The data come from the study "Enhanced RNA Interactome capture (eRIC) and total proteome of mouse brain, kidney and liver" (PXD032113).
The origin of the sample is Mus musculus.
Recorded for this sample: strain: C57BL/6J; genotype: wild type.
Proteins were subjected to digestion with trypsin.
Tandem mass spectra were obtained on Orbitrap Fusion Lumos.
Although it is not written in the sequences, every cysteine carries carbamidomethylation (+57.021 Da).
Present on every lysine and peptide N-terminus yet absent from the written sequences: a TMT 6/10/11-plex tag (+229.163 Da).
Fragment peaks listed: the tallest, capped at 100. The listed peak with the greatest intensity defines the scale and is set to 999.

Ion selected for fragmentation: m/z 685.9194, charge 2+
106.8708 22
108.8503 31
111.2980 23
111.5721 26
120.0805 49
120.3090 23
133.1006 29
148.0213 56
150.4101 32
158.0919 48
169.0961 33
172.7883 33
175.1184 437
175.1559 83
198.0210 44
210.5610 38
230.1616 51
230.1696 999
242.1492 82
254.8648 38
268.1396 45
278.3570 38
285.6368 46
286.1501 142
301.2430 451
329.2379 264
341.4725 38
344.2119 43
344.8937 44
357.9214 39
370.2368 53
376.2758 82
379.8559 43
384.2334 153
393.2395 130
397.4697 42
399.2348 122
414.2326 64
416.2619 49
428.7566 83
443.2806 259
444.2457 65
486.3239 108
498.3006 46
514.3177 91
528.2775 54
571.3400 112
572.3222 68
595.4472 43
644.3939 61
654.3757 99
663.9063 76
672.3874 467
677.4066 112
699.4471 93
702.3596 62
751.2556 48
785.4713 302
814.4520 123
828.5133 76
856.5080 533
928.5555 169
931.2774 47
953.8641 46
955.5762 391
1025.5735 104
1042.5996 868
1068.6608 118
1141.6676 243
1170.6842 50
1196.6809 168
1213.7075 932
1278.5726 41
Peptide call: VNAGTLAVLQR
P(correct): 99%
Other possibilities: nothing close
Modifications: only the fixed ones; Molecular formula: C57[13C]4H108N17[15N]O17; Calculated monoisotopic mass: 1369.8244 Da; Share of listed intensity explained: 65%; Bonds covered: 10 of 10; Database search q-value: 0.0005; Species: Mus musculus; Observed mass: 1369.824 Da; Residues the ladder does not order: none
Ions assigned: 175.1184 [y1]; 416.2619 [y3]; 699.4471 [y6]; 928.5555 [y9]; 1042.5996 [y10]; 329.2379 [b1]; 443.2806 [b2]; 514.3177 [b3]; 571.3400 [b4]; 672.3874 [b5]; 785.4713 [b6]; 856.5080 [b7]; 955.5762 [b8]; 1068.6608 [b9]; 158.0919 [y1-NH3]; 286.1501 [y2-NH3]; 399.2348 [y3-NH3]; 498.3006 [y4-NH3]; 1025.5735 [y10-NH3]; 654.3757 [b5-H2O]; 301.2430 [a1]; 486.3239 [a3]; 644.3939 [a5]; 828.5133 [a7]; 677.4066 [prec-NH3 2+]; 242.1492 [int. LQ]; 230.1696 [whole tag]